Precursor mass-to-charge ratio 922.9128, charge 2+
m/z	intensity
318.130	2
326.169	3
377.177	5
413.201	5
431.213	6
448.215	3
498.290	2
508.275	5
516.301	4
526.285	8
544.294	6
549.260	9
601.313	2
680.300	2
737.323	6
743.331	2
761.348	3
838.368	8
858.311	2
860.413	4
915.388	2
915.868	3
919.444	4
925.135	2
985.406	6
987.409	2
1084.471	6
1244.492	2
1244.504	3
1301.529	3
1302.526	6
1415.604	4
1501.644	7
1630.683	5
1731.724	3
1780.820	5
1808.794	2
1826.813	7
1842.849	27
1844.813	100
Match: ITESIGC[Carbamidomethyl]VM[Oxidation]TGMTADSR
Estimated confidence: 0.99
Runners-up: n/a
Modified residues: carbamidomethylation on C7 and oxidation on M9; Molecular formula: C72H125N21O29S3; Calculated monoisotopic mass: 1843.8114 Da; Mass error: -0.2 ppm; Explained intensity: 74%; Cleavages seen: 14 of 16; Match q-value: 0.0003; Protein match: Proteasome subunit alpha type-6 (Psma6, Q9QUM9); Position in protein: 72-88
Interpreted peaks:
318.13 → TES internal
326.17 → b(3)-H2O
377.18 → y(3)
413.20 → b(4)-H2O
431.21 → b(4)
448.22 → y(4)
516.30 → a(5)
526.29 → b(5)-H2O
544.29 → b(5)
549.26 → y(5)
601.31 → b(6)
680.30 → y(6)
737.32 → y(7)
743.33 → b(7)-H2O
761.35 → b(7)
838.37 → y(8)
860.41 → b(8)
985.41 → y(9)
1084.47 → y(10)
1244.50 → y(11)
1301.53 → y(12)
1501.64 → y(14)
1630.68 → y(15)
1731.72 → y(16)
1844.81 → prec

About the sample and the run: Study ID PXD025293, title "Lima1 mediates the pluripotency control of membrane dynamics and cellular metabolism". The material is from Mus musculus. Recorded for this sample: treatment: proximity-dependent biotinylation of Lima1 interactors; extract: anti-biotin antibody enrichment of biotinylated peptides. Digestion: trypsin. Spectra from timsTOF Pro. Peaks come from MaxQuant's processed lists, in which most multiply charged fragments are given as 1+.